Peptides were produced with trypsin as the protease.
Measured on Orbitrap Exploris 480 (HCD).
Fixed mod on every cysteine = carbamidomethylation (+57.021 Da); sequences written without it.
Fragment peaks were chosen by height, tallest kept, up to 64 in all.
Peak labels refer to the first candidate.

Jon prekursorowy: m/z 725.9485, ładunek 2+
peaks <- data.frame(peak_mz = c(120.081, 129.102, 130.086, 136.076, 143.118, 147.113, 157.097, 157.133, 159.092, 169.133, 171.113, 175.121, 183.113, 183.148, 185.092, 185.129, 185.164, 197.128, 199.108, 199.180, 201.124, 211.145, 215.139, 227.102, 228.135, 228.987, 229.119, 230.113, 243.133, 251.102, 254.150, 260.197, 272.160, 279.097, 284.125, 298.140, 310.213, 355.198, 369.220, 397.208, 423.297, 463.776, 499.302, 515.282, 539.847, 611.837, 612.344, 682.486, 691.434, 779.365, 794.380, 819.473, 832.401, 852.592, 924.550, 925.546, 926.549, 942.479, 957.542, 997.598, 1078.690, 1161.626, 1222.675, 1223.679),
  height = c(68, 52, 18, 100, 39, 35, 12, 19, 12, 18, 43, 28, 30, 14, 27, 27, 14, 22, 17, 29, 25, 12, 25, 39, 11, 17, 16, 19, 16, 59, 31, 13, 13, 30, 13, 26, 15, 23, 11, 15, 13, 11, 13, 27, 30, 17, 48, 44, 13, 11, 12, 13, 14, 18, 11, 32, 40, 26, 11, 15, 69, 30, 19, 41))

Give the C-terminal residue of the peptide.
The residue is lysine (K).

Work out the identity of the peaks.
y1+ +K (147.113), y2+ +L (260.197), y6+ (682.486), y8+ +GI (852.592), y10+ +PE (1078.690), y10++ (539.847), b2+ +VA (171.113), b3+ +T (272.160), y1-H2O+ (129.102), y1-NH3+ (130.086), b3-H2O+ (254.150), b4-H2O+ (355.198), a2+ (143.118), internal PEG (284.125), internal IPV (310.213), internal PEGI (397.208), internal IPVI (423.297)

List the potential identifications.
1. VATTPEGIPVIILK: 99%

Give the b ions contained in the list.
b2 and b3.

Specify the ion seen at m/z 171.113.
The signal at m/z 171.113 corresponds to b2+, namely the first 2 residues (VA), charge 1+.

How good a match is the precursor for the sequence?
Compared with the calculated m/z (725.9476), the error amounts to +1.2 ppm.

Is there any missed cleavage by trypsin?
No site was missed.